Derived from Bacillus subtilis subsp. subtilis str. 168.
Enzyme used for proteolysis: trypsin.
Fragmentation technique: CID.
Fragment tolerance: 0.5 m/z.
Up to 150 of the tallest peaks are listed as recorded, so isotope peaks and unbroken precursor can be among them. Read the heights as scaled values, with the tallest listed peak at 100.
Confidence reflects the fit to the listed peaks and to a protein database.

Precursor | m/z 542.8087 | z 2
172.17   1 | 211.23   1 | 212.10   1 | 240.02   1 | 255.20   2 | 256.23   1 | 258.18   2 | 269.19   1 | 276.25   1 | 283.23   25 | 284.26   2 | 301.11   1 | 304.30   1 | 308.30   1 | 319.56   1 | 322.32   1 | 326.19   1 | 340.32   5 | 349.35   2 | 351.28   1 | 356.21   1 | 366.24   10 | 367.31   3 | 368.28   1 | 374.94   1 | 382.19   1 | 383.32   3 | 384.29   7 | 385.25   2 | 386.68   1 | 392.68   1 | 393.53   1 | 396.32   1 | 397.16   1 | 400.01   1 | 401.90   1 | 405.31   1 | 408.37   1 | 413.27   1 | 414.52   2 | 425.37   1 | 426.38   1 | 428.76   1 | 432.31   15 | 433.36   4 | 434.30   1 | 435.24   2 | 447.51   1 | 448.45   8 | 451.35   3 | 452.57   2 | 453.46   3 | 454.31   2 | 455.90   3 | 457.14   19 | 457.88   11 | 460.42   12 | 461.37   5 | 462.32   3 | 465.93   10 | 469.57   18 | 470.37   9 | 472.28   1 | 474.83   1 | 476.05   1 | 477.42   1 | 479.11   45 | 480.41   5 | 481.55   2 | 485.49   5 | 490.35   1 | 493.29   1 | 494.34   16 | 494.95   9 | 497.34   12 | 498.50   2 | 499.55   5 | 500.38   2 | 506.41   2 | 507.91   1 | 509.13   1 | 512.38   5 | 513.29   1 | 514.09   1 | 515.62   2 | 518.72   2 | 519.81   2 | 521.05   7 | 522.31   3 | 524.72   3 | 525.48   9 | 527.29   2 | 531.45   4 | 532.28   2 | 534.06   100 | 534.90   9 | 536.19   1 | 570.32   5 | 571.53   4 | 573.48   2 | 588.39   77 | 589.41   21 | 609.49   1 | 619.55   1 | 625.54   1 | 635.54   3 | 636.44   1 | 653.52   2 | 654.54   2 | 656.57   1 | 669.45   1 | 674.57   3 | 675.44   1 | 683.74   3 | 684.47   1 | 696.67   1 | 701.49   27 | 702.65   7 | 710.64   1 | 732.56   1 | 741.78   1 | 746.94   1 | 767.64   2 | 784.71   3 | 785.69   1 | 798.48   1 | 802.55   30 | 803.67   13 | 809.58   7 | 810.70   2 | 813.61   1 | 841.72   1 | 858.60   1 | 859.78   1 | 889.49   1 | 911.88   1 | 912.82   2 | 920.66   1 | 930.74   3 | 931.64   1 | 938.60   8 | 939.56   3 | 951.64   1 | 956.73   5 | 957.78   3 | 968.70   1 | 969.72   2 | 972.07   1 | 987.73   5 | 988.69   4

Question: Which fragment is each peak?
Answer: 432.31 is y3 +REK, 531.45 is y4 +V, 588.39 is y5 +G, 701.49 is y6 +I, 802.55 is y7 +T, 930.74 is y8 +Q, 465.93 is y8++, 987.73 is y9 +G, 494.34 is y9++, 283.23 is b3 +PGQ, 384.29 is b4 +T, 497.34 is b5 +I, 653.52 is b7 +GV, 809.58 is b8 +R, 938.60 is b9 +E, 570.32 is y5-H2O, 366.24 is b4-H2O, 534.06 is prec-H2O++, 385.25 is b4 isotope, 433.36 is y3 isotope, 498.50 is b5 isotope, 532.28 is y4 isotope, 589.41 is y5 isotope, 702.65 is y6 isotope, 803.67 is y7 isotope, 810.70 is b8 isotope, 931.64 is y8 isotope, 939.56 is b9 isotope, 988.69 is y9 isotope

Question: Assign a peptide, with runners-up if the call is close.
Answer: PGQTIGVREK
ID confidence: high, 99%

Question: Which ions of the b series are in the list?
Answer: b3, b4, b5, b7, b8 and b9.

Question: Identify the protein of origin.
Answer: Small ribosomal subunit protein uS4 (rpsD, P21466), residues 135 to 144.

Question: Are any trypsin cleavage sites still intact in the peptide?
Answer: 1 skipped, after R8.

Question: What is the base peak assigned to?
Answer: The identity of the m/z 534.06 peak is prec-H2O++: the whole peptide after loss of water.